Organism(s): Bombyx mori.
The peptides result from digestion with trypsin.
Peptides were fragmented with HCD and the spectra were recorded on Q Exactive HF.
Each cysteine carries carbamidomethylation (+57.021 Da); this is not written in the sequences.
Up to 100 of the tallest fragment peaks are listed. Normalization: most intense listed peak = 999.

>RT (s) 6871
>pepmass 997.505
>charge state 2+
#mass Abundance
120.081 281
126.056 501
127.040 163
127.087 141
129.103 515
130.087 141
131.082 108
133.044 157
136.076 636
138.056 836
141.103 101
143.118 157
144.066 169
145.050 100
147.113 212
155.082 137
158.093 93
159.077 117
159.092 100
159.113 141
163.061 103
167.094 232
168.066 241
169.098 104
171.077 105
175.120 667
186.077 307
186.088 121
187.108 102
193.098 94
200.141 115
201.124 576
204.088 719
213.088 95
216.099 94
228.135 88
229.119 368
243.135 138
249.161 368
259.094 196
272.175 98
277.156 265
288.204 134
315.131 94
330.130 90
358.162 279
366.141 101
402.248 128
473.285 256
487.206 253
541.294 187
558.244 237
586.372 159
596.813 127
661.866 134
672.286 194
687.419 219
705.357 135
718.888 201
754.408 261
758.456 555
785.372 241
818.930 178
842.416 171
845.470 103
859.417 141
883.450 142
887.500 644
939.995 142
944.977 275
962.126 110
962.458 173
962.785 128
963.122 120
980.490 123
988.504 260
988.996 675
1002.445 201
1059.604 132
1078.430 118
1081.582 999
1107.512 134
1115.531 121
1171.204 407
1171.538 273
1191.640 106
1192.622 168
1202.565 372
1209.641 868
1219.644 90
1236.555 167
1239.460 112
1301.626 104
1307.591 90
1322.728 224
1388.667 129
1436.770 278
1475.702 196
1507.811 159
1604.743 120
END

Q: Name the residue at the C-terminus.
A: Arginine, i.e. R.

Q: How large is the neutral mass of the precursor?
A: 1992.995 Da [(m/z − 1.00728) × 2].

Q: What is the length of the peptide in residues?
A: Length: 18 residues.

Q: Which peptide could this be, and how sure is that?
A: YILESSVSLCHSSLGADR (99%)

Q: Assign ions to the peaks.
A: 133.044 [imm(C(cam))] | 136.076 [imm(Y)] | 158.093 [y1-NH3] | 175.120 [y1] | 249.161 [a2] | 277.156 [b2] | 705.357 [y7] | 842.416 [y8] | 859.417 [y16^2] | 1002.445 [y9] | 1115.531 [y10] | 1202.565 [y11] | 1301.626 [y12] | 1388.667 [y13] | 1475.702 [y14] | 1604.743 [y15]